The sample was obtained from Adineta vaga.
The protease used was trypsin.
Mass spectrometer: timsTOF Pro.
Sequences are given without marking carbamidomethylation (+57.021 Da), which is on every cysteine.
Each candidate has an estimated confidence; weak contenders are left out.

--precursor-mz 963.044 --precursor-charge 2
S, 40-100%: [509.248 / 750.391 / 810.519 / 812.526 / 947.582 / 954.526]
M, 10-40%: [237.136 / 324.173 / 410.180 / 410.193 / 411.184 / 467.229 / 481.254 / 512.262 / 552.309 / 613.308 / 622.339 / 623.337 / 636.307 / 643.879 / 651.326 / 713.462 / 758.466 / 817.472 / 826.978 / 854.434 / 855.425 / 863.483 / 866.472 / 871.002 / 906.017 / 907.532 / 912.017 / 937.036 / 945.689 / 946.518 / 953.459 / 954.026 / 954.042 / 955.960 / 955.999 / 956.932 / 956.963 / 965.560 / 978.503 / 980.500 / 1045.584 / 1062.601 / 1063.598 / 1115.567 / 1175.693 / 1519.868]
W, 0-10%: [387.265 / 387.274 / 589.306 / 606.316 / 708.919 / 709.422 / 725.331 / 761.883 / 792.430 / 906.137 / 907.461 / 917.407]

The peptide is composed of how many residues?
The peptide has 17 residues.

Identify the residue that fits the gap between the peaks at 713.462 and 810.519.
With a residue mass of 97.053, proline (P) matches the gap of 97.057.

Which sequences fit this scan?
NASHVLQLDHPNLVVLR
Confidence: high, 99%

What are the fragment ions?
[(237.136, "int. HV"), (387.274, "y3"), (410.180, "b4"), (481.254, "a5"), (509.248, "b5"), (622.339, "b6"), (708.919, "y12^2"), (709.422, "y12^2 13C"), (713.462, "y6"), (750.391, "b7"), (758.466, "y13^2"), (810.519, "y7"), (826.978, "y14^2"), (863.483, "b8"), (906.017, "y16^2"), (947.582, "y8"), (954.026, "precursor-H2O^2"), (954.526, "precursor-NH3^2"), (978.503, "b9"), (1045.584, "y9-NH3"), (1062.601, "y9"), (1115.567, "b10"), (1175.693, "y10")]

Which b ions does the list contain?
b4, b5, b6, b7, b8, b9 and b10.

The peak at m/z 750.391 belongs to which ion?
m/z 750.391 is due to b7, that is, the first 7 residues (NASHVLQ), charge 1+.

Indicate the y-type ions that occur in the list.
y3, y6, y7, y8, y9, y10, y12, y13, y14 and y16.

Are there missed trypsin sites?
Missed cleavages: none.